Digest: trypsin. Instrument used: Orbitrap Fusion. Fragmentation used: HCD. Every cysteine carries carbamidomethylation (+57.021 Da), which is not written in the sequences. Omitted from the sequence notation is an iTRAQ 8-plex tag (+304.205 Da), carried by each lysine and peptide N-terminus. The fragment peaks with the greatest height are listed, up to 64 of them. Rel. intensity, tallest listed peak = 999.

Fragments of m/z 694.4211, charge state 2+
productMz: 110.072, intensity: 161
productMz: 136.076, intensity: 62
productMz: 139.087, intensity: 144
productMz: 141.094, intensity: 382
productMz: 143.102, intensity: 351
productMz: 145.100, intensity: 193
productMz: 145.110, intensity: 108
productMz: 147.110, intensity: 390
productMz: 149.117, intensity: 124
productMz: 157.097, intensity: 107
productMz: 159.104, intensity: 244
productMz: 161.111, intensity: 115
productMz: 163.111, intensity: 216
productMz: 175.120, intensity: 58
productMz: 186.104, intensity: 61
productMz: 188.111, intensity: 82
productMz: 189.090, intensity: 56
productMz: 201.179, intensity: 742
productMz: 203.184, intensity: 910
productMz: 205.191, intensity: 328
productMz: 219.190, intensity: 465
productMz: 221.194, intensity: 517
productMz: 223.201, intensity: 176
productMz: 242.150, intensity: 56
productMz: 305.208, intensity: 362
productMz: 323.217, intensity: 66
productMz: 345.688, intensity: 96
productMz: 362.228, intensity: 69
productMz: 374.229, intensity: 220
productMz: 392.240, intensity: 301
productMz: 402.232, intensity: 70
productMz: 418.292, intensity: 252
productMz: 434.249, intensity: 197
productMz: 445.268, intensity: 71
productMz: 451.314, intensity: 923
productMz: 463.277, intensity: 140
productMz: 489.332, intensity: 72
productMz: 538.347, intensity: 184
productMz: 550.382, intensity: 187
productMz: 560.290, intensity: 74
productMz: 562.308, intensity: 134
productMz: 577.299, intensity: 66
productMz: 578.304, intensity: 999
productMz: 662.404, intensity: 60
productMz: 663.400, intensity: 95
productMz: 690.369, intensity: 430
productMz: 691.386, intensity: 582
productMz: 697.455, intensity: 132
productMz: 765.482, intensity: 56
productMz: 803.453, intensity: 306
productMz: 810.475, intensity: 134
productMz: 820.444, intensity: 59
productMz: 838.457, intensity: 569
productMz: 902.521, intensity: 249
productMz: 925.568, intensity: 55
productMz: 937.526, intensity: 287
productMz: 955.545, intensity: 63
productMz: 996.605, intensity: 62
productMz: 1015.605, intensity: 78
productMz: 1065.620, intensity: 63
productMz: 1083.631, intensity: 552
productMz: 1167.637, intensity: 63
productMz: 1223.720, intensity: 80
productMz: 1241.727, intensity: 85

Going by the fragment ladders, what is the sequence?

Precursor at m/z 694.4211 and 2+, hence neutral mass 1386.828 Da.

y-ion ladder, read starting at the C-terminus, from H2O plus a proton (19.018):
y1 451.314: +432.296 = K(+304.21)
y2 550.382: +99.068 = V
y3 697.455: +147.073 = F
y5 925.568: +228.113 = a gap that fits D + L/I, or E + V, or M + P (order open)
y6 996.605: +71.037 = A
MH+ exceeds the last y ion by 391.23, corresponding to S with the terminal +304.21

The b series is read from the N-terminus and starts from a proton (1.007):
b1 392.240: +391.233 = S with the terminal +304.21
b2 463.277: +71.037 = A
b3 578.304: +115.027 = D
b4 691.386: +113.082 = L/I
b5 838.457: +147.071 = F
b6 937.526: +99.069 = V
Subtracting water and the last b ion from MH+: 432.30 = K(+304.21)

The peptide in the match is SADLFVK, at 1386.833 Da by calculation. The ladders do not distinguish L from I.

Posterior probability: 99%
Fragment matches:
mz,ion
451.314,y1
550.382,y2
697.455,y3
925.568,y5
996.605,y6
392.240,b1
463.277,b2
578.304,b3
691.386,b4
838.457,b5
937.526,b6
445.268,b2-H2O
560.290,b3-H2O
820.444,b5-H2O
305.208,cleaved tag